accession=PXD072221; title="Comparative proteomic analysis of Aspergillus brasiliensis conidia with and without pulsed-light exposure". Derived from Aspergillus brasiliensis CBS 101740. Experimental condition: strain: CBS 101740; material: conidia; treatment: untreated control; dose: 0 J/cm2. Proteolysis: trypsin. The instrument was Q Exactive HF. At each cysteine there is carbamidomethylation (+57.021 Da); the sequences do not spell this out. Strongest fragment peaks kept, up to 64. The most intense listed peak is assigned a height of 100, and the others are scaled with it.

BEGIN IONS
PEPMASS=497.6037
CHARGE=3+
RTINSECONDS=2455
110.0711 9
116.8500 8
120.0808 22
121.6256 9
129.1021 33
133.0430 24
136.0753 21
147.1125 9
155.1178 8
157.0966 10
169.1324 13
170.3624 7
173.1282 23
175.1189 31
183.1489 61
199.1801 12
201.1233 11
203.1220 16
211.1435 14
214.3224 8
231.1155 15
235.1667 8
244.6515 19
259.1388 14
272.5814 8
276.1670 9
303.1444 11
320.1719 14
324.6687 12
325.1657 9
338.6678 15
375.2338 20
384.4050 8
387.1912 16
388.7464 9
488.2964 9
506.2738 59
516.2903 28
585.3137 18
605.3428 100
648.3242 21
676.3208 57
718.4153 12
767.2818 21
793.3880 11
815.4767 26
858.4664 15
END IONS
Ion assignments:
| m/z | ion |
|---|---|
| 133.04 | imm. C(cam) |
| 136.08 | imm. Y |
| 173.13 | int VT-CO |
| 175.12 | y(1) |
| 183.15 | int PI-CO |
| 201.12 | int VT |
| 203.12 | int VM-CO |
| 211.14 | int PI |
| 231.12 | int VM |
| 259.14 | y(2)-NH3 |
| 276.17 | y(2) |
| 303.14 | b(2)-NH3 |
| 320.17 | b(2) |
| 338.67 | b(5) 2+ |
| 375.23 | y(3) |
| 387.19 | b(6) 2+ |
| 488.30 | a(4) |
| 506.27 | y(4) |
| 516.29 | b(4) |
| 605.34 | y(5) |
| 648.32 | a(5) |
| 676.32 | b(5) |
| 718.42 | y(6) |
| 815.48 | y(7) |
Proposed peptides:
- YRPVCPIVMVTR [99%]
Modifications: only the fixed ones
Calculated mass: 1489.7898 Da
Mass error: -0.3 ppm
Matched intensity: 69%
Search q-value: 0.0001
Protein match: Pyruvate kinase (ASPBRDRAFT_29814, A0A1L9UMT3)
Residues: 428-439
Species: Aspergillus brasiliensis
Order not shown by the fragments: Y1-R2, P3-V4